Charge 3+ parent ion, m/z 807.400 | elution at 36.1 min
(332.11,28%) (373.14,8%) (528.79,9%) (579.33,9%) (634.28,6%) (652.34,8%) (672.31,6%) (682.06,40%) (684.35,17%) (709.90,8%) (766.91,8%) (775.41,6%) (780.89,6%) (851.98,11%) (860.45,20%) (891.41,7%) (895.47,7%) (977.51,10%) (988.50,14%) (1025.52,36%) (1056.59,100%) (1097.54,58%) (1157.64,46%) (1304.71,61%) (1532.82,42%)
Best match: SDELDAAWDLFTPALKELEEK
Chance of being right: 0.90
Molecular formula: C109H166N24O38
Bonds covered: 8 of 20
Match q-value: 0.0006
Annotation: 1056.59 y9, 1304.71 y11, 1157.64 y10, 1532.82 y13, 332.11 b3, 988.50 y17^2+, 579.33 y10^2+, 766.91 y13^2+, 895.47 y15^2+, 775.41 y6

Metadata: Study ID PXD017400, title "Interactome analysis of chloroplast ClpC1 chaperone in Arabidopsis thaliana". Sample source (organism): Arabidopsis thaliana. The peptides result from digestion with trypsin. What were the spectra measured on? Q Exactive.